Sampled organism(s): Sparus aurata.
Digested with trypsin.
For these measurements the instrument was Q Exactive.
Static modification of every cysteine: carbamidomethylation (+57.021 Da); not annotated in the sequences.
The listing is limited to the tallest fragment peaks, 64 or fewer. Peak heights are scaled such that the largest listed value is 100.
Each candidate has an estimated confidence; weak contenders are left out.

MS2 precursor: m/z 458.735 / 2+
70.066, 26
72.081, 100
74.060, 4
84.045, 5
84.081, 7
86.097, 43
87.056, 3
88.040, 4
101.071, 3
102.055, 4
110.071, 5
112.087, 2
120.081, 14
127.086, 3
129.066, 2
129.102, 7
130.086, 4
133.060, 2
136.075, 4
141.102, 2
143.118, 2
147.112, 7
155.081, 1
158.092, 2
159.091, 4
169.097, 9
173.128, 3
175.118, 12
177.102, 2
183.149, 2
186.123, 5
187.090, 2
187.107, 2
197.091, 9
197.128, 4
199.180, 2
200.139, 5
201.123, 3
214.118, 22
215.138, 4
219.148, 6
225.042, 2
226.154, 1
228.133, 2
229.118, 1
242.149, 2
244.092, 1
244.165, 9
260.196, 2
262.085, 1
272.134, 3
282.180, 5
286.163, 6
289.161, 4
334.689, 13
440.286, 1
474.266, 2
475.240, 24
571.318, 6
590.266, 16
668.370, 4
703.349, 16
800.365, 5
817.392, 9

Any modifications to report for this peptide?
None.

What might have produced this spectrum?
VNLDWNR
Match confidence: almost certain

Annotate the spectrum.
  72.081 immonium V
  86.097 immonium L/I
  475.240 y3
  214.118 b2
  590.266 y4
  703.349 y5
  175.118 y1
  197.091 b2-NH3
  817.392 y6
  800.365 y6-NH3
  200.139 int. NL-CO
  186.123 a2
  289.161 y2
  88.040 immonium D
  159.091 immonium W
  272.134 y2-NH3
  87.056 immonium N
  201.123 int. LD-CO
  228.133 int. NL
  112.087 immonium R-NH3
  158.092 y1-NH3
  229.118 int. LD

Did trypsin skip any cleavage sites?
None present.